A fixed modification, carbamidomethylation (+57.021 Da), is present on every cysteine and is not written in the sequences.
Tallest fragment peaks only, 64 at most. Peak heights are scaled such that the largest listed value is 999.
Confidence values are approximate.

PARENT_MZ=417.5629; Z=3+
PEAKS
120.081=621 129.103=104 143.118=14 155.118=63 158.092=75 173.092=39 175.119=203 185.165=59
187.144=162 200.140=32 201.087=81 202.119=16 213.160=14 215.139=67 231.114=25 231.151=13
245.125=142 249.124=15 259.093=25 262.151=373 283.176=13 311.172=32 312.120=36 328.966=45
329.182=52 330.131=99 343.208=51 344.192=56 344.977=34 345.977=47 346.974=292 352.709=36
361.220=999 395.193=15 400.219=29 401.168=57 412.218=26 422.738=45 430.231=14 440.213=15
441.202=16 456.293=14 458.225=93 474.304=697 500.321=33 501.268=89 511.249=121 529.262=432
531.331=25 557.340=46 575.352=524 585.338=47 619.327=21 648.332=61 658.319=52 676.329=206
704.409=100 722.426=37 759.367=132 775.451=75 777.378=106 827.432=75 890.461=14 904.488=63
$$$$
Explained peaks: 175.119 -> y1 +R; 262.151 -> y2 +S; 361.220 -> y3 +V; 474.304 -> y4 +L; 575.352 -> y5 +T; 722.426 -> y6 +F; 200.140 -> b2 +KA; 329.182 -> b3 +E; 458.225 -> b4 +E; 529.262 -> b5 +A; 676.329 -> b6 +F; 777.378 -> b7 +T; 890.461 -> b8 +L; 158.092 -> y1-17; 245.125 -> y2-17; 343.208 -> y3-18; 344.192 -> y3-17; 456.293 -> y4-18; 557.340 -> y5-18; 704.409 -> y6-18; 352.709 -> y6-18(2+); 775.451 -> y7-18; 904.488 -> y8-18; 311.172 -> b3-18; 440.213 -> b4-18; 441.202 -> b4-17; 511.249 -> b5-18; 658.319 -> b6-18; 759.367 -> b7-18; 430.231 -> a4; 501.268 -> a5; 648.332 -> a6; 173.092 -> AE-28 internal; 185.165 -> LV-28 internal; 187.144 -> TL-28 internal; 201.087 -> AE internal; 213.160 -> LV internal; 215.139 -> TL internal; 231.114 -> FT-18 internal; 249.124 -> FT internal; 259.093 -> EE internal; 312.120 -> AEE-18 internal; 330.131 -> AEE internal; 401.168 -> AEEA internal; 120.081 -> immonium F
Match: KAEEAFTLVSR
Estimated confidence: very strong
Runners-up: none close
Calculated monoisotopic mass: 1249.6667 Da
Cleavages seen: 9 of 10
Neutral mass: 1249.667 Da
Order not fixed by the main ion series: K1-A2

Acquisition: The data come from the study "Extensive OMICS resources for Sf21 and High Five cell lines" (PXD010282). Species listed for the study: Spodoptera frugiperda and Trichoplusia ni. Conditions of this sample: strain: High Five; material: cells; extract: tryptic peptides, high pH reversed-phase prefractionated; method: MaxQuant Andromeda peak list, HCD FTMS. Digest: trypsin. Fragment peaks have been charge-reduced to 1+ wherever their charge could be determined.